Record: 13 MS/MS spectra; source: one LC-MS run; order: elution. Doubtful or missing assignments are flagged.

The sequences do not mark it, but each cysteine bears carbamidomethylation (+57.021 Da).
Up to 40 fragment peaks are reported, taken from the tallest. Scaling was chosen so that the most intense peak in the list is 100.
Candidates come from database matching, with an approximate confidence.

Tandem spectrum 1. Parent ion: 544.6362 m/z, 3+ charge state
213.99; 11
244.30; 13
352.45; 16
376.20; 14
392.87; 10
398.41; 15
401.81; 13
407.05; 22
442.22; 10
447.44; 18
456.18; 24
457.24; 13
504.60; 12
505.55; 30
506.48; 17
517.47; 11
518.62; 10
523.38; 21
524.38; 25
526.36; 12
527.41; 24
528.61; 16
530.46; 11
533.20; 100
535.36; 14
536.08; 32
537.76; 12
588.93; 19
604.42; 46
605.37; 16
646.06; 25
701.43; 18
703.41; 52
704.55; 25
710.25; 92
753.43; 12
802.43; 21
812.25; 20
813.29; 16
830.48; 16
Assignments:
- y3 +TKK, 376.20
- y4 +E, 505.55
- y5 +V, 604.42
- y6 +V, 703.41
- y6++, 352.45
- y7 +V, 802.43
- y7++, 401.81
- y10++ +NGT, 537.76
- y12++ +DT, 646.06
- y13++ +K, 710.25
- b2 +NV, 213.99
- b8, 830.48
- y11+++ or y7-H2O++, 392.87
- y5 M+1, 605.37
- y6 M+1, 704.55
Assignment: NVKDTNGTVVVETKK 99%

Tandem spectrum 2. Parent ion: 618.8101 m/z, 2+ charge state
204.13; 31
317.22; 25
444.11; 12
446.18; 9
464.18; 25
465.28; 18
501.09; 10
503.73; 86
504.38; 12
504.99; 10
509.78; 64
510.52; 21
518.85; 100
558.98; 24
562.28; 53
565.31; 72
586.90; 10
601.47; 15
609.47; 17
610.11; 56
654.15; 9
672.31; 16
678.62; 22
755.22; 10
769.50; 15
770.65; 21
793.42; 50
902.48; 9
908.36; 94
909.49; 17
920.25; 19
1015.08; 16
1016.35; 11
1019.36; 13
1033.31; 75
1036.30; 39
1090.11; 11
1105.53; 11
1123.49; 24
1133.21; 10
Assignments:
- y2 +GK, 204.13
- y3 +I, 317.22
- y4 +M[+15.9949], 464.18
- y5 +T, 565.31
- y7 +DI, 793.42
- y8 +D, 908.36
- y9 +Q, 1036.30
- y9++, 518.85
- y10 +S, 1123.49
- y10++, 562.28
- b4, 444.11
- b6 +DI, 672.31
- b8 +TM[+15.9949], 920.25
- b9 +I, 1033.31
- y4-H2O, 446.18
- y9-NH3, 1019.36
- y10-H2O, 1105.53
- b7-H2O, 755.22
- b9-NH3, 1016.35
- precursor-H2O++, 610.11
- y8 M+1, 909.49
Assignment: ISQDDITM[+15.9949]IGK 50%; ISQDDLTM[+15.9949]IGK 50%
I/L variants: identical fragment masses.

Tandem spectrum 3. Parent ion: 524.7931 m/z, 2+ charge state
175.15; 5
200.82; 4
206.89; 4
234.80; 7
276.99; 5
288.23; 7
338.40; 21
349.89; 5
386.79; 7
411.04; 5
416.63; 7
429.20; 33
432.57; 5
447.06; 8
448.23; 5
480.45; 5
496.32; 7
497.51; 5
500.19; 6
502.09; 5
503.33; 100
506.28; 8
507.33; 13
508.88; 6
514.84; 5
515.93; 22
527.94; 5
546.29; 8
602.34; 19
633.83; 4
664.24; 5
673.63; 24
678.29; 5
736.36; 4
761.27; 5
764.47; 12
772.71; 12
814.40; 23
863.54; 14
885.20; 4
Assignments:
- y1 +R, 175.15
- y2 +L, 288.23
- y4 +SQ, 503.33
- y5 +V, 602.34
- y6 +A, 673.63
- y7 +V, 772.71
- y7++, 386.79
- b2 +EF, 276.99
- b4 +VA, 447.06
- b5 +V, 546.29
- b7 +SQ, 761.27
- b4-H2O, 429.20
- precursor-H2O++, 515.93
Assignment: EFVAVSQLR 99%

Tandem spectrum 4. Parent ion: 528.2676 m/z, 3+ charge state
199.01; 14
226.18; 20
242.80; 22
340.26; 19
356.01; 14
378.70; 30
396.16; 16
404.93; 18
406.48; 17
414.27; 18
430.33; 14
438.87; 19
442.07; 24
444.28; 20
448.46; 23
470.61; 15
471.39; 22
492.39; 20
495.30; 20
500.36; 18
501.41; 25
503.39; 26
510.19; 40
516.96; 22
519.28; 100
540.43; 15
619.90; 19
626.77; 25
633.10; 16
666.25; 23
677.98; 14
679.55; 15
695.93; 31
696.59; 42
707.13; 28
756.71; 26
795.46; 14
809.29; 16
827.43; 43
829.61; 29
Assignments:
- y4, 495.30
- y6 +NS, 696.59
- y7 +M, 827.43
- y7++, 414.27
- y11++, 619.90
- b7++, 378.70
- b8++ +M, 444.28
- b9++ or a5, 501.41
Assignment: SKELANLMNSNFSK 90%

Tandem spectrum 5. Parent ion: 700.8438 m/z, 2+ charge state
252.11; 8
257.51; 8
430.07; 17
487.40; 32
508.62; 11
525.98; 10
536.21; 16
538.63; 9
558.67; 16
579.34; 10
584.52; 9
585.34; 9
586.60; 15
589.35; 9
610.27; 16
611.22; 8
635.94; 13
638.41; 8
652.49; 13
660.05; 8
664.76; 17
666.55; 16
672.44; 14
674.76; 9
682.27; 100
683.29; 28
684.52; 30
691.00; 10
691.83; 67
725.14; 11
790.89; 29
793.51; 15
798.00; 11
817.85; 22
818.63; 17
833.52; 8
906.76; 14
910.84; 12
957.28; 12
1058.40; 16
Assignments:
- y9, 1058.40
- y10++ +V, 579.34
- b4, 430.07
- y4-H2O, 536.21
- precursor-H2O++, 691.83
Assignment: WGVSTTQSYFPK 90%

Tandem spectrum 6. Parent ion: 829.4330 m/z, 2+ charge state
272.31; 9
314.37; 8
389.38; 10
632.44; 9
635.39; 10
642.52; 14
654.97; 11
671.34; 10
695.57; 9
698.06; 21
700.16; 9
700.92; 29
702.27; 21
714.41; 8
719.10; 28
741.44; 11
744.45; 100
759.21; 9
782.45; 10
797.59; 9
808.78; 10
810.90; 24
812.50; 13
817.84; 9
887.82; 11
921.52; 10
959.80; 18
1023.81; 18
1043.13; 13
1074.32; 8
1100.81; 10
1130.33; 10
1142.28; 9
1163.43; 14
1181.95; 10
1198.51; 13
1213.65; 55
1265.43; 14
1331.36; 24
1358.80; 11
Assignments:
- y7, 744.45
- y12, 1163.43
- b6, 642.52
- b13, 1213.65
- a7, 671.34
Assignment: AVPNLFGGSADLAPSNK 90%

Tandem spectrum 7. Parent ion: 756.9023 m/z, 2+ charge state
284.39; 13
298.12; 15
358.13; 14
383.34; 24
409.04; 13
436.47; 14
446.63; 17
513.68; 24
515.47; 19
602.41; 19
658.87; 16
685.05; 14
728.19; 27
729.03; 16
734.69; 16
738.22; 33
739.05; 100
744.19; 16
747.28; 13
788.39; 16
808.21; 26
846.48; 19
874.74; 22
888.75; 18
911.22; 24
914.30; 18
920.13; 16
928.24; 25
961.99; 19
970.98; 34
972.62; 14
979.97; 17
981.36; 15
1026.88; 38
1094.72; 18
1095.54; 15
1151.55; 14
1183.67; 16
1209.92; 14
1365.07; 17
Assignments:
- y6, 602.41
Assignment: TVTFFDTVAPTVSK 60%

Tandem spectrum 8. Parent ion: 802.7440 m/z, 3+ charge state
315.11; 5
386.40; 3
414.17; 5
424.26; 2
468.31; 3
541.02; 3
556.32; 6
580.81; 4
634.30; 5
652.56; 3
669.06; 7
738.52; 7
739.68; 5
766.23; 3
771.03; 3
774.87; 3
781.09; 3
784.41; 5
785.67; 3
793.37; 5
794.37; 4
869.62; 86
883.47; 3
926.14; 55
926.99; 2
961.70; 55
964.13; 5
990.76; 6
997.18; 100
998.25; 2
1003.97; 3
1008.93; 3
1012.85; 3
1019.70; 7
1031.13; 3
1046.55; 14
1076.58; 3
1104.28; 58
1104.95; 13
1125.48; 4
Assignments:
- y15++, 869.62
- y16++ +L, 926.14
- y17++ +A, 961.70
- y18++ +A, 997.18
- y19++ +V, 1046.55
- y20++ +D, 1104.28
- b3 +AQD, 315.11
- b4 +V, 414.17
- b6 +AA, 556.32
Assignment: AQDVAALPYDVYNREEAAIAAR 90%

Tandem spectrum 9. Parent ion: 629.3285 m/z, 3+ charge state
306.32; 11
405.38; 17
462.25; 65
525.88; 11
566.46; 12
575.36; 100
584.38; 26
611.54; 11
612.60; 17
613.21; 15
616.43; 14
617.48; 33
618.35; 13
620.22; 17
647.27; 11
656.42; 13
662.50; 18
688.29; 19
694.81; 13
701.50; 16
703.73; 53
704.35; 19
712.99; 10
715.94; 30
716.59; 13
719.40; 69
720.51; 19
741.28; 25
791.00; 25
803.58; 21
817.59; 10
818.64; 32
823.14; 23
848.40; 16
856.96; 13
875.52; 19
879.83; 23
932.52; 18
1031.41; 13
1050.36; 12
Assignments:
- y2 +MR, 306.32
- y3 +V, 405.38
- y4 +G, 462.25
- y5 +L, 575.36
- y6 +S, 662.50
- y7 +G, 719.40
- y8 +V, 818.64
- y14++, 715.94
- y17++ +VEV, 879.83
- b11++, 584.38
- b12++ +G, 613.21
- b13++ +S, 656.42
- b14++ +L, 712.99
- b16++ +GV, 791.00
- y7-H2O, 701.50
- b10-H2O++, 525.88
- y7 M+1, 720.51
Assignment: QVEVPAEIDSVGSLGVMR 99%

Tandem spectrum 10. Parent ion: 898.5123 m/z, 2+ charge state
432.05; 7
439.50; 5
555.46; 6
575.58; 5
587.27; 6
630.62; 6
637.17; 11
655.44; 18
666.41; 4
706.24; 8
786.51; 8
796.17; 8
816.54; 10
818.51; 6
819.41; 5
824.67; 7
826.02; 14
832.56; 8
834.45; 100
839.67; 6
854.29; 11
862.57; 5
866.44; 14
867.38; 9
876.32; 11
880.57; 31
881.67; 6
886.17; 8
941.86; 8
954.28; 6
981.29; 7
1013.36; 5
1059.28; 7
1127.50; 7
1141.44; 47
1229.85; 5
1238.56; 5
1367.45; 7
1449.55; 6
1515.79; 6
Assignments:
- y4, 432.05
- y11, 1141.44
- y13 +LI, 1367.45
- b6, 655.44
- b8 +PN, 866.44
- b6-H2O, 637.17
- b8 M+1, 867.38
Assignment: LDLSLIPNISNLAEGVK 90%

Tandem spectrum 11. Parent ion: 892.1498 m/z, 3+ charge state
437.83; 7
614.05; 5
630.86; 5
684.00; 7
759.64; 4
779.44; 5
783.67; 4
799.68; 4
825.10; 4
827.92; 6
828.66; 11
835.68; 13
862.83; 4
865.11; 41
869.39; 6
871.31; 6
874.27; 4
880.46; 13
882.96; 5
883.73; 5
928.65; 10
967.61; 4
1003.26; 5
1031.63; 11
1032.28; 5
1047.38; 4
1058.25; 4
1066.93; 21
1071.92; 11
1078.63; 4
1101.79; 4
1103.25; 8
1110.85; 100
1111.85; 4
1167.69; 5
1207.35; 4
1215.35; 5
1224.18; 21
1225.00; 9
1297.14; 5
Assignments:
- y14++, 759.64
- y16++ +IV, 865.11
- y18++ +GF, 967.61
- y19++ +A, 1003.26
- y20++ +G, 1031.63
- y21++ +A, 1066.93
- y22++ +S, 1110.85
- y24++ +NI, 1224.18
- b10-NH3, 928.65
Assignment: QVNISAGAGFIVALTGEIM[+15.9949]KM[+15.9949]PGLPK 90%

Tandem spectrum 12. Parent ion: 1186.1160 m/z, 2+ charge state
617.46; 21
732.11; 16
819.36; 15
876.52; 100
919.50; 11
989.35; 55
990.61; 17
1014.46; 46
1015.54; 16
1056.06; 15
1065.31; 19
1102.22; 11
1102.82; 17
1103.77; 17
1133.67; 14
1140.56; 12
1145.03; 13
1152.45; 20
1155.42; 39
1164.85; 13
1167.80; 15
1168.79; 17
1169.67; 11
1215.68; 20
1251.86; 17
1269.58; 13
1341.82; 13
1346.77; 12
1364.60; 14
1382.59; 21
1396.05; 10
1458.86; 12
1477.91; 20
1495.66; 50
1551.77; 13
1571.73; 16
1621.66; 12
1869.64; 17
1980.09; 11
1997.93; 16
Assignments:
- y6, 617.46
- y7 +D, 732.11
- y8 +S, 819.36
- y9 +G, 876.52
- y10 +L, 989.35
- y12 +LL, 1215.68
- y15 +NLE, 1571.73
- y19++, 1014.46
- y20++ +T, 1065.31
- b11, 1269.58
- b12 +L, 1382.59
- b13 +L, 1495.66
- b19, 1997.93
- y20-H2O++, 1056.06
- b12-H2O, 1364.60
- b13-H2O, 1477.91
- b15-H2O, 1621.66
- b19-H2O, 1980.09
Assignment: IETPVMENLELLLGSDGGENLK 90%

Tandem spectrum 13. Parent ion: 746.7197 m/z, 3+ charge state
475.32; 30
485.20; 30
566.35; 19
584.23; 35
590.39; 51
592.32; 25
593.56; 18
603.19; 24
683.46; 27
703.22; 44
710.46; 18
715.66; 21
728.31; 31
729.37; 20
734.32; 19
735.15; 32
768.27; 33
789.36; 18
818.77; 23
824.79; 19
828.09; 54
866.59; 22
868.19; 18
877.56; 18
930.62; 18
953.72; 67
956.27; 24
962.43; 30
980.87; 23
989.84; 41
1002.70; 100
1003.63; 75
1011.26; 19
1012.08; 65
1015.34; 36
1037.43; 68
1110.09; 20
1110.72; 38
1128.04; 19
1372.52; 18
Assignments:
- y4, 475.32
- y5 +D, 590.39
- y6 +L, 703.22
- y7 +Y, 866.59
- y9 +DE, 1110.72
- y14++, 828.09
- y15++ +V, 877.56
- y17++ +GL, 962.43
- y18++ +V, 1012.08
- b5, 485.20
- b6 +V, 584.23
- b7 +V, 683.46
- b13, 1372.52
- b14++ +Y, 768.27
- b15++ +L, 824.79
- b18++ +DNT, 989.84
- b6-H2O, 566.35
- b17-H2O++, 930.62
Assignment: SQVGLVVCTAIDEYLDNTIK 99%

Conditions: The study covers Acetobacterium wieringae and Anaerotignum neopropionicum DSM 3847. Recorded for this sample: strain: Acetobacterium wieringae strain JM + Anaerotignum neopropionicum DSM 3847; material: cell pellet; treatment: carbon monoxide with 20 mM acetate; medium: basal medium with 1 mM formate, 0.1 g/L yeast extract, 20 mM acetate, CO/N2/CO2 (50:30:20) headspace; time: day 4; extract: SDS lysate, in-gel trypsin digest; fraction: gel slice 2. The proteins had been digested by trypsin. The measurements used LTQ Orbitrap as the mass spectrometer and CID for fragmentation. Low-resolution MS/MS; allow 0.5 m/z on fragment masses.